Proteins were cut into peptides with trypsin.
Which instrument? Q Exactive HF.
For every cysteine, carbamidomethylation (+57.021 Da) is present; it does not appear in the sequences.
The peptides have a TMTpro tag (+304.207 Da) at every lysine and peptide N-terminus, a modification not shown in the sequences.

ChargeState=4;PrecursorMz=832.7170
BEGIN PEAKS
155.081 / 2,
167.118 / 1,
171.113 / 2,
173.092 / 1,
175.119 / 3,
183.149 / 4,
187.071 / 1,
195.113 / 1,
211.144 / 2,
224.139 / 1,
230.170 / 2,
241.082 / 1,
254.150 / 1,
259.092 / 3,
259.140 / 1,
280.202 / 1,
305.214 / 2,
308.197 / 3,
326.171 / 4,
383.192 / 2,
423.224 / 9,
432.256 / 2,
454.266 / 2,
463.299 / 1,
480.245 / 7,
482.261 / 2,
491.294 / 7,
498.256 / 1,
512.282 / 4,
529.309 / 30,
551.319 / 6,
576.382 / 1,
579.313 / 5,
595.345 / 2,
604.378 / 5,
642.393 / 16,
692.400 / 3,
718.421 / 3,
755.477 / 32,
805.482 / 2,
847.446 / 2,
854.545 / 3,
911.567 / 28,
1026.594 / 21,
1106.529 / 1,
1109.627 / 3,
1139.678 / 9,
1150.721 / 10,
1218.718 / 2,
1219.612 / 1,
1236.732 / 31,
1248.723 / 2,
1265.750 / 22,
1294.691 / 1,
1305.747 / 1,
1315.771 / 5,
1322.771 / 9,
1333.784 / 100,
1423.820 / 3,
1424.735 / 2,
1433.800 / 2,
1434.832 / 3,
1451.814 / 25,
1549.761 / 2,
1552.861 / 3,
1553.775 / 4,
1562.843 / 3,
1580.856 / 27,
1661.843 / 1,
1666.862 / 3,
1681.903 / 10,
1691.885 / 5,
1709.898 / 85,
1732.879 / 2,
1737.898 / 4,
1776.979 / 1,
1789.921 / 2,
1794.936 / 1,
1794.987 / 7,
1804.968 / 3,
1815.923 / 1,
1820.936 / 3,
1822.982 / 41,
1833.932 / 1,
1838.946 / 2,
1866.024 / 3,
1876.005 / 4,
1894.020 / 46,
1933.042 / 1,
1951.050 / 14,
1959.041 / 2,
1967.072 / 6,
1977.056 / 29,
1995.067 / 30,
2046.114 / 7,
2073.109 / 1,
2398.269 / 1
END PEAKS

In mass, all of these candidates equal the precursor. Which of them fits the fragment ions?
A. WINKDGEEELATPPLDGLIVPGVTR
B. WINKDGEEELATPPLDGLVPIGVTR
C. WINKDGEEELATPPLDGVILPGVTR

Select C (WINKDGEEELATPPLDGVILPGVTR).

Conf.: 0.99
Peaks accounted for: 1333.784 is y13+; 1709.898 is b9+; 1894.020 is b11+; 1822.982 is b10+; 755.477 is y7+; 1236.732 is y12+; 1995.067 is b12+; 529.309 is y5+; 1977.056 is b12-H2O+; 911.567 is y9+; 1580.856 is b8+; 1451.814 is b7+; 1265.750 is b5+; 1026.594 is y10+; 642.393 is y6+; 1150.721 is b4+; 1681.903 is a9+; 1139.678 is y11+; 423.224 is int(PPLD); 1322.771 is b6+; 491.294 is b1+; 1794.987 is a10+; 480.245 is int(PPLDG); 1967.072 is a12+; 1691.885 is b9-H2O+; 579.313 is int(PPLDGV); 604.378 is b2+; 1315.771 is y13-H2O+; 512.282 is y5-NH3+; 183.149 is int(PL-CO); 326.171 is int(PLD); 1876.005 is b11-H2O+; 308.197 is int(PPL); 854.545 is y8+; 1552.861 is a8+; 175.119 is y1+; 1866.024 is a11+; 259.092 is int(EE); 1804.968 is b10-H2O+; 1434.832 is y14+; 718.421 is b3+; 1423.820 is a7+; 1562.843 is b8-H2O+; 383.192 is int(PLDG); 482.261 is int(PLDGV); 432.256 is y4+; 1218.718 is y12-H2O+; 211.144 is int(PL); 1433.800 is b7-H2O+; 1248.723 is b5-NH3+; 305.214 is tag ion; 595.345 is int(PLDGVI); 155.081 is int(PG); 195.113 is int(PP); 173.092 is int(AT); 463.299 is a1+; 241.082 is int(EE-H2O); 254.150 is int(PGV); 576.382 is a2+; 187.071 is int(GE); 1305.747 is b6-NH3+; 167.118 is int(PP-CO); 259.140 is y2-NH3+